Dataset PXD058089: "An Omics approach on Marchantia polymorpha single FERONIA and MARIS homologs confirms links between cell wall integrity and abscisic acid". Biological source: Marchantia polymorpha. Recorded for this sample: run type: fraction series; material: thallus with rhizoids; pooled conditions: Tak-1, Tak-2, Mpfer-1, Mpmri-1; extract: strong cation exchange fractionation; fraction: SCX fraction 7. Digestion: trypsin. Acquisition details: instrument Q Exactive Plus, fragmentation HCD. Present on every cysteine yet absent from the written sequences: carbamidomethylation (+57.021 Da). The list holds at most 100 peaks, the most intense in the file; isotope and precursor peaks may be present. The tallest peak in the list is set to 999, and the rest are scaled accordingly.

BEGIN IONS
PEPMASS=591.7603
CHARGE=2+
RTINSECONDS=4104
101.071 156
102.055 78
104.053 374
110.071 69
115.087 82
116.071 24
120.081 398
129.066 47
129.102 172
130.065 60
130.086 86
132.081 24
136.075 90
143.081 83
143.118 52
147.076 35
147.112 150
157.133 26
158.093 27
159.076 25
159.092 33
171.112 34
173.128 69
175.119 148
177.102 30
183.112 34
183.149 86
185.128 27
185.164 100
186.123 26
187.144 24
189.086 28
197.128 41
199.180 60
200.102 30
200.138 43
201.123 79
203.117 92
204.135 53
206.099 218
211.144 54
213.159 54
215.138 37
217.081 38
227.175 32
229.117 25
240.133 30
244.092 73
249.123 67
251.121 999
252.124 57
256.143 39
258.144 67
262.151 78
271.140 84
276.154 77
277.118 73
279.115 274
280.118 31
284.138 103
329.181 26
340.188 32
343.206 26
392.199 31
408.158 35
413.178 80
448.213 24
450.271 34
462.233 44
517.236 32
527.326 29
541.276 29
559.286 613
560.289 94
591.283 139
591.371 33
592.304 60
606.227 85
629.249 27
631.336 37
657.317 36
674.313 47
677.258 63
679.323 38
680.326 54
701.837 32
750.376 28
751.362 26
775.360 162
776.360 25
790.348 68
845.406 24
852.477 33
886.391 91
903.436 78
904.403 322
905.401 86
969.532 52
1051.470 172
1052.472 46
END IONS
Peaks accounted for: 147.112 [y1], 276.154 [y2], 462.233 [y3], 559.286 [y4], 674.313 [y5], 775.360 [y6], 904.403 [y7], 1051.470 [y8], 279.115 [b2], 408.158 [b3], 129.102 [y1-H2O], 130.086 [y1-NH3], 258.144 [y2-H2O], 541.276 [y4-H2O], 271.140 [y4-H2O++], 886.391 [y7-H2O], 517.236 [y8-H2O++], 606.227 [b5-H2O], 251.121 [a2], 189.086 [internal-TD-CO], 217.081 [internal-TD], 249.123 [internal-FE-CO], 256.143 [internal-PW-CO], 277.118 [internal-FE], 284.138 [internal-PW], 413.178 [internal-PWE], 102.055 [imm(E)], 104.053 [imm(M)], 120.081 [imm(F)], 159.092 [imm(W)], 252.124 [a2 13C], 280.118 [b2 13C], 560.289 [y4 13C], 776.360 [y6 13C], 905.401 [y7 13C], 1052.472 [y8 13C]
Match: MFETDPWEK
Probability correct: 99%
PTMs: none | Molecular formula: C54H75N11O17S | Precursor mass error: -0.2 ppm | Intensity explained: 60% | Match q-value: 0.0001 | Protein match: Protein kinase domain-containing protein (Mp_4g16690, A0AAF6BAL1) | Residues: 493-501 | Protein's organism: Marchantia polymorpha | Observed mass: 1181.506 Da | Order not fixed by the main ion series: none